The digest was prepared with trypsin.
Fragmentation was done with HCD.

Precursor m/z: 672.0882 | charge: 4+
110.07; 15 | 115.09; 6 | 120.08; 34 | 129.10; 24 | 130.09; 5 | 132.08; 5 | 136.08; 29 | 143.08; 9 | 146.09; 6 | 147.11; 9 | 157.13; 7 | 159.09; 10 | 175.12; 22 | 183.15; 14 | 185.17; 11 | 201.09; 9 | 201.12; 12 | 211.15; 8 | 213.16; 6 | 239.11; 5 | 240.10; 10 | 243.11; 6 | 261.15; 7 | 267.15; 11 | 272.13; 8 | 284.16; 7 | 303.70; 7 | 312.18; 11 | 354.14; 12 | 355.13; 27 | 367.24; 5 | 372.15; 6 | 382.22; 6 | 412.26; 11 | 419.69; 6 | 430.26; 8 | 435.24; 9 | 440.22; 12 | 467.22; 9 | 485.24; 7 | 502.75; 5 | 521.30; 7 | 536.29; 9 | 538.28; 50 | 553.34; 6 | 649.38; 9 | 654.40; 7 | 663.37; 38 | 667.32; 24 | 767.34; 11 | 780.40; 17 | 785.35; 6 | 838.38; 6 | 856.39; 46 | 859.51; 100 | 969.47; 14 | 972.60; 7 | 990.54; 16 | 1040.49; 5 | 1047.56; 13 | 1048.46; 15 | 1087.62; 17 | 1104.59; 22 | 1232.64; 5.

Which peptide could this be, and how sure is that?
#1 KQDYYSAIAAEVNQGGPLLEPEHR 0.99

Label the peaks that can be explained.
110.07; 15 imm H | 115.09; 6 unknown | 120.08; 34 unknown | 129.10; 24 unknown | 130.09; 5 unknown | 132.08; 5 unknown | 136.08; 29 imm Y | 143.08; 9 unknown | 146.09; 6 unknown | 147.11; 9 unknown | 157.13; 7 unknown | 159.09; 10 unknown | 175.12; 22 y1 | 183.15; 14 unknown | 185.17; 11 unknown | 201.09; 9 unknown | 201.12; 12 unknown | 211.15; 8 unknown | 213.16; 6 unknown | 239.11; 5 unknown | 240.10; 10 unknown | 243.11; 6 internal QGG | 261.15; 7 unknown | 267.15; 11 unknown | 272.13; 8 internal AAE | 284.16; 7 unknown | 303.70; 7 unknown | 312.18; 11 y2 | 354.14; 12 unknown | 355.13; 27 unknown | 367.24; 5 unknown | 372.15; 6 unknown | 382.22; 6 unknown | 412.26; 11 unknown | 419.69; 6 b7-H2O++ | 430.26; 8 unknown | 435.24; 9 unknown | 440.22; 12 unknown | 467.22; 9 unknown | 485.24; 7 b8++ | 502.75; 5 unknown | 521.30; 7 unknown | 536.29; 9 unknown | 538.28; 50 y4 | 553.34; 6 unknown | 649.38; 9 unknown | 654.40; 7 unknown | 663.37; 38 unknown | 667.32; 24 y5 | 767.34; 11 b6-H2O | 780.40; 17 y6 | 785.35; 6 b6 | 838.38; 6 b7-H2O | 856.39; 46 b7 | 859.51; 100 unknown | 969.47; 14 b8 | 972.60; 7 unknown | 990.54; 16 y8 | 1040.49; 5 unknown | 1047.56; 13 y9 | 1048.46; 15 unknown | 1087.62; 17 unknown | 1104.59; 22 y10 | 1232.64; 5 y11.

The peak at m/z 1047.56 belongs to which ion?
For m/z 1047.56, the assignment is y9: the last 9 residues (GPLLEPEHR), charge 1+.

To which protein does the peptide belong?
RRM domain-containing protein (LOC123131720, A0A3B6NJL3), residues 167 to 190.